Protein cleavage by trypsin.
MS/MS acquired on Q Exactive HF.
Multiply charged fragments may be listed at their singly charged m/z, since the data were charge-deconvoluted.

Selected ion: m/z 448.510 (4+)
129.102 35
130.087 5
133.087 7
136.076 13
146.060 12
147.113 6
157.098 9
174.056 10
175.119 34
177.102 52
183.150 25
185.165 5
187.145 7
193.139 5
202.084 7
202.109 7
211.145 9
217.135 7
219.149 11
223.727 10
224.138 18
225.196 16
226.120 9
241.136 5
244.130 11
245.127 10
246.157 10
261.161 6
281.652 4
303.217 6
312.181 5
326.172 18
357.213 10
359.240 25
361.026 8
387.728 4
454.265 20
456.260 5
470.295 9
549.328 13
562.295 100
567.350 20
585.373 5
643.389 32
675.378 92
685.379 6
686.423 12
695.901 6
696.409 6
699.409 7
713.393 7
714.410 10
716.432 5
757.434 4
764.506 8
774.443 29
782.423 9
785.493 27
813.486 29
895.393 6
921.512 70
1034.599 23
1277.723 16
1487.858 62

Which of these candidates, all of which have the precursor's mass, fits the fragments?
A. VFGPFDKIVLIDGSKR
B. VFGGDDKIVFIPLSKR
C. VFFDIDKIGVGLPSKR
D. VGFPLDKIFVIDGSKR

Which one? D, VGFPLDKIFVIDGSKR. Matching the b and y ions to the spectrum gives 8 for A, 3 for B, 4 for C and 15 for D.

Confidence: 0.99
Ion assignments:
175.119 → y1
303.217 → y2
224.138 → y4(2+)
562.295 → y5
281.652 → y5(2+)
675.378 → y6
774.443 → y7
387.728 → y7(2+)
921.512 → y8
1034.599 → y9
1277.723 → y11
695.901 → y12(2+)
1487.858 → y13
157.098 → b2
757.434 → b7
129.102 → a2
183.150 → PL-28 internal
211.145 → PL internal
217.135 → FP-28 internal
244.130 → DK internal
245.127 → FP internal
261.161 → IF internal
326.172 → PLD internal
357.213 → LDK internal
454.265 → PLDK internal
470.295 → LDKI internal
567.350 → PLDKI internal
696.409 → y12(2+)+i